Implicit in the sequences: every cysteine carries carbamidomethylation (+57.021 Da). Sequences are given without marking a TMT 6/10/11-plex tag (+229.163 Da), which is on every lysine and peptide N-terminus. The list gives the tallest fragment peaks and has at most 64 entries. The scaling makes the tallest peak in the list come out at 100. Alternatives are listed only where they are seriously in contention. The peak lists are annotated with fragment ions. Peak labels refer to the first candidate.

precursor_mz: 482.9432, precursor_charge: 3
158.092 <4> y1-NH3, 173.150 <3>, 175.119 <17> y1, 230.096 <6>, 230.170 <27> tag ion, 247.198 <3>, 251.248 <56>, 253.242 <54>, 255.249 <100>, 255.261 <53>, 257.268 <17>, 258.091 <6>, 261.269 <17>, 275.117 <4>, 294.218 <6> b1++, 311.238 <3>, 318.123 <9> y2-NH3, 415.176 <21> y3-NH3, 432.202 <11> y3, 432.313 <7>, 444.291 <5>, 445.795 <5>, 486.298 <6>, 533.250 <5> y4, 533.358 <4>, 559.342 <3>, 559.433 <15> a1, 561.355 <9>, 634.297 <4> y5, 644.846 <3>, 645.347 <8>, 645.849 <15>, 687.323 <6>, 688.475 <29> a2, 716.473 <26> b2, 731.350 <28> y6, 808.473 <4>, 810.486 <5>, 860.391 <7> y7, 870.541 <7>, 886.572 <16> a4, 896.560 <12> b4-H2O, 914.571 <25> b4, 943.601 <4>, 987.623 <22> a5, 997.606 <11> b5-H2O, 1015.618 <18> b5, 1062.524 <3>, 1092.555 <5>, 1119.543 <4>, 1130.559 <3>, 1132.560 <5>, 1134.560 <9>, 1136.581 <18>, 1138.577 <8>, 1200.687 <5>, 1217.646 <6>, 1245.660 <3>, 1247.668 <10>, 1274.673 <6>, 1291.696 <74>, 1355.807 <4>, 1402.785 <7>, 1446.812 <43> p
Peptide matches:
1. KEPTTPCR [0.99]
PTMs: only the fixed ones | Molecular formula: C56[13C]8H109N15[15N]2O18S | Calculated mass: 1445.8066 Da | Bonds covered: 6 of 7 | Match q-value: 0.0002 | Protein: Beta-glucuronidase (A0A3Q2D076) | Location: 153-160 | Neutral mass: 1445.808 Da

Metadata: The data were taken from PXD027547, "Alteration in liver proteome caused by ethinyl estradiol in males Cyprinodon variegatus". Taxon: Cyprinodon variegatus. The proteins underwent trypsin digestion. Which instrument? LTQ Orbitrap Elite.